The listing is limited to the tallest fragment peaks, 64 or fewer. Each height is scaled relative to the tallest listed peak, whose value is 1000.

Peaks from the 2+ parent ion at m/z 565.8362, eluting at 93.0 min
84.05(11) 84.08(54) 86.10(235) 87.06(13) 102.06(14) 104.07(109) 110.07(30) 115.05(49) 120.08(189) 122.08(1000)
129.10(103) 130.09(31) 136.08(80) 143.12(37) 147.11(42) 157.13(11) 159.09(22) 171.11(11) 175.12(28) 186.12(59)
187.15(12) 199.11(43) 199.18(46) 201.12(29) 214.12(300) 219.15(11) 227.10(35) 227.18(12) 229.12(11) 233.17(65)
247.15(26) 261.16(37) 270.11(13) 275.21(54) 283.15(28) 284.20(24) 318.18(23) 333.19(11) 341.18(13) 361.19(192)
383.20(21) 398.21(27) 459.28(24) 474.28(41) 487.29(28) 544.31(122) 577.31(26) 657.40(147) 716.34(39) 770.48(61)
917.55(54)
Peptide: (carb)-AVFIIGPDKK [90%]
Modified residues: carbamylation on the N-terminus
Calculated mass: 1129.6495 Da
Share of listed intensity explained: 58%
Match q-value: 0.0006
Stretches of unproven order: P7-D8
What each peak is: b2 (214.12) | L/I immonium (86.10) | b3 (361.19) | F immonium (120.08) | y6 (657.40) | y5 (544.31) | y1-18 (129.10) | internal FI-28 (233.17) | y7 (770.48) | a2 (186.12) | y8 (917.55) | y2 (275.21) | K-17 immonium (84.08) | b1 (115.05) | internal II-28 (199.18) | y1 (147.11) | b4 (474.28) | internal IG-28 (143.12) | internal FI (261.16) | y1-17 (130.09) | y4 (487.29) | internal GPDK (398.21) | internal VF (247.15) | y8^2+ (459.28) | internal IIG (284.20) | internal IGPD (383.20) | a1 (87.06) | internal PDK (341.18) | internal GPD (270.11) | internal II (227.18) | internal VF-28 (219.15) | internal IG (171.11) | a3 (333.19)

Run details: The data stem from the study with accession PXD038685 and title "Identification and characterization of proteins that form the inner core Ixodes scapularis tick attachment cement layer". Species in the dataset: Ixodes scapularis and Oryctolagus cuniculus. Laser-captured cement from skin cryosections extracted in urea buffer, reduced (TCEP), alkylated (iodoacetamide), trypsin-digested in solution; nanoflow reversed-phase C18 LC-MS/MS on Easy NanoLC II with Q Exactive, searched against tick and rabbit proteins. The sample: extract: urea protein extract, trypsin digest. The digest was prepared with trypsin. Acquisition instrument: Q Exactive HF.